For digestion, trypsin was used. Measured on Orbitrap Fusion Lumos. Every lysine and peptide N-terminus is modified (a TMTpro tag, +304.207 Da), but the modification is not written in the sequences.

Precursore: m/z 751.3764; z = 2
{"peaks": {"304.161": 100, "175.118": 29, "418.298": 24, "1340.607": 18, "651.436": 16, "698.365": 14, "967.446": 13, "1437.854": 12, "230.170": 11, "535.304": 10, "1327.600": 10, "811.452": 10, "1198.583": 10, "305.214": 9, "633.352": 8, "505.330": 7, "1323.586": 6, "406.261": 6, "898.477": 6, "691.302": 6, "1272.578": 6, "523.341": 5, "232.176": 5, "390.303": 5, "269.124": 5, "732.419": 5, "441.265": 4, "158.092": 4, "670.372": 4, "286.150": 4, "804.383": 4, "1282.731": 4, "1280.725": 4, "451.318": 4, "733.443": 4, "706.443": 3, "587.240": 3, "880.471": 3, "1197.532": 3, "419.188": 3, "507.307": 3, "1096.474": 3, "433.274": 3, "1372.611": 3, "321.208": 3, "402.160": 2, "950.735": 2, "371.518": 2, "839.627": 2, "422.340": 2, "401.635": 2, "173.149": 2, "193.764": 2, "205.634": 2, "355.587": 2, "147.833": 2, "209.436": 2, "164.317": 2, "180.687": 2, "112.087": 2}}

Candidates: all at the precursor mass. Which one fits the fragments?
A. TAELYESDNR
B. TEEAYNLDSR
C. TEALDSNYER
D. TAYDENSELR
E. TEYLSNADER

E - TEYLSNADER.

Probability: 99%
Ion assignments:
mz,ion
112.087,R-NH3 immonium
158.092,y1-NH3+
175.118,y1+
286.150,y2-H2O+
304.161,y2+
305.214,tag ion
402.160,y3-NH3+
406.261,b1+
419.188,y3+
507.307,a2+
535.304,b2+
587.240,y5-NH3+
670.372,a3+
691.302,y6+
698.365,b3+
804.383,y7+
811.452,b4+
880.471,b5-H2O+
898.477,b5+
967.446,y8+
1198.583,b8+